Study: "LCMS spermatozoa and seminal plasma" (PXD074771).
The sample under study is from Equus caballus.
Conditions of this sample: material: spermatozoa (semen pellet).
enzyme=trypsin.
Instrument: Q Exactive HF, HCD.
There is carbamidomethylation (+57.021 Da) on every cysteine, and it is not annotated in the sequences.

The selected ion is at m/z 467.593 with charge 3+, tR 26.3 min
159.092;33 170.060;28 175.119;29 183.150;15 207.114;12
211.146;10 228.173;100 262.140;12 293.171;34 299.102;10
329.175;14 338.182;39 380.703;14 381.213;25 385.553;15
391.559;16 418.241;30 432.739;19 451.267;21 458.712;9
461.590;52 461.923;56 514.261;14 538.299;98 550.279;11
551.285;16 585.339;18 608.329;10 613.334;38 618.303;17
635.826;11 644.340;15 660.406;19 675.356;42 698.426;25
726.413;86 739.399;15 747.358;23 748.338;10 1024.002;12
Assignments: 175.119 y1+ | 451.267 y3+ | 538.299 y4+ | 675.356 y5+ | 338.182 y5++ | 391.559 y9+++ | 644.340 y10++ | 514.261 b4+ | 613.334 b5+ | 726.413 b6+ | 329.175 y5-H2O++ | 635.826 y10-NH3++ | 585.339 a5+ | 461.590 p-H2O+++ | 461.923 p-H2O+++ isotope
Possible peptides:
  IDREVLHSYLR [0.99]
Modifications: none
Elemental formula: C62H101N19O18
Intensity explained: 51%
Bonds covered: 8 of 10
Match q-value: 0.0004
Protein: Mitochondrial-processing peptidase subunit alpha (PMPCA, A0A9L0SL90)
Residues: 233-243
Order not shown by the fragments: R3-E4, Y9-L10